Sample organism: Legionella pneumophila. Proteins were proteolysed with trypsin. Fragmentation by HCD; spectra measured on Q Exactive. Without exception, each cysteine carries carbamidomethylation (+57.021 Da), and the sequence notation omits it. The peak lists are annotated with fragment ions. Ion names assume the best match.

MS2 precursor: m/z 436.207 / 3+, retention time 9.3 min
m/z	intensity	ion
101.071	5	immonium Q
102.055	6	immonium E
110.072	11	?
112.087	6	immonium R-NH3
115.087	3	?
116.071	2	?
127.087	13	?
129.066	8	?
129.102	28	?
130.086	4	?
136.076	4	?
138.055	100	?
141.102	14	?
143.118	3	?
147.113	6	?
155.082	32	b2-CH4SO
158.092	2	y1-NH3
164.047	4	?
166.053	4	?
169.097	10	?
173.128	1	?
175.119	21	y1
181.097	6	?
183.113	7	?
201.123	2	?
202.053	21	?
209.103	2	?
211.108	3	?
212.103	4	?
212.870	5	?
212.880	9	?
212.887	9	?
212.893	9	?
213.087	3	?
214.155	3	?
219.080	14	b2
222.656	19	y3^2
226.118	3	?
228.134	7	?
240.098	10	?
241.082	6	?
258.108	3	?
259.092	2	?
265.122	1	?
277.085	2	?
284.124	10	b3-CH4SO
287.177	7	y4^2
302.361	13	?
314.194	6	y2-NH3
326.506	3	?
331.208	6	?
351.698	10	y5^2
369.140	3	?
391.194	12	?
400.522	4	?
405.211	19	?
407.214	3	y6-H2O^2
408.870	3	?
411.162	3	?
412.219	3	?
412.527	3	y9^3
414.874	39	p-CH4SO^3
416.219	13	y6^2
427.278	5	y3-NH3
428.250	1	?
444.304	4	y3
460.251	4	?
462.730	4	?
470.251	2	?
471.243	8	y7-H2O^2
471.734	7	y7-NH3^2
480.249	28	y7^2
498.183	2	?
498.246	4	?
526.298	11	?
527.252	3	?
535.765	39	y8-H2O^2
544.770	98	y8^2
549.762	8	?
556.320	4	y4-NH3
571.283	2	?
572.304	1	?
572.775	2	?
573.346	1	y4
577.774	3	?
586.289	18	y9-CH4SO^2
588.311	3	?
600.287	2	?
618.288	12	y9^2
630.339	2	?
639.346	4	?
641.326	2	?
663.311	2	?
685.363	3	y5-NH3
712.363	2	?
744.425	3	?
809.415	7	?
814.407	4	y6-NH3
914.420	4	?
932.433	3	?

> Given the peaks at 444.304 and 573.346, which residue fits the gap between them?
A difference of 129.042 is observed; it matches glutamate (E), residue mass 129.043.

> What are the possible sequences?
AM[Oxidation]EQEEELRR (0.99)